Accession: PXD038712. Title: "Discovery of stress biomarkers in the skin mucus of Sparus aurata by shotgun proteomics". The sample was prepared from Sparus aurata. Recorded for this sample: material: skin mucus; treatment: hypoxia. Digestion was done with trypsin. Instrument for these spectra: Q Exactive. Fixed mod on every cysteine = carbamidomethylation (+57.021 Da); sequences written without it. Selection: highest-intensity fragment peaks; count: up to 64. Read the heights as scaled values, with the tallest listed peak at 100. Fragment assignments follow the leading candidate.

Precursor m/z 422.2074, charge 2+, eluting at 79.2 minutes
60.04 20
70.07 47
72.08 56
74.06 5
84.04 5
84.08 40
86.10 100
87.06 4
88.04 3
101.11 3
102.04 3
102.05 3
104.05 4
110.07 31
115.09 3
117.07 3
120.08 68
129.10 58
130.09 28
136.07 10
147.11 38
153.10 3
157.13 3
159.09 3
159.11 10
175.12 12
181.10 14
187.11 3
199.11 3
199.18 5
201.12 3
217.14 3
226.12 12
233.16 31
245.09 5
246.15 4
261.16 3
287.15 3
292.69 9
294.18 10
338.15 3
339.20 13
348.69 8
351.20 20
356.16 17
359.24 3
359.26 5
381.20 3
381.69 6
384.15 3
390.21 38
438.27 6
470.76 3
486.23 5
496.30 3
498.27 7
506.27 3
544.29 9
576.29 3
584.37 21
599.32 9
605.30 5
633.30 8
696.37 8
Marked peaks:
mz,ion
70.07,immonium P
74.06,immonium T
84.08,immonium K-NH3
101.11,immonium K
104.05,immonium M
120.08,immonium F
129.10,y1-H2O
130.09,y1-NH3
147.11,y1
181.10,b2-CH4SO
245.09,b2
294.18,y2
348.69,y6^2
351.20,y3
390.21,precursor-CH4SO^2
486.23,b5-CH4SO
498.27,y4
599.32,y5
633.30,b6-CH4SO
696.37,y6
Leading candidate: M[+15.9949]PTFGFK 0.99
Elemental formula: C40H58N8O10S
Calculated mass: 842.3997 Da
Precursor mass error: +0.7 ppm
Intensity explained: 48%
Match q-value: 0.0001
Protein match: AHNAK nucleoprotein (AHNAK, A0A671VWS5)
Organism: Sparus aurata
Observed mass: 842.400 Da
Stretches of unproven order: none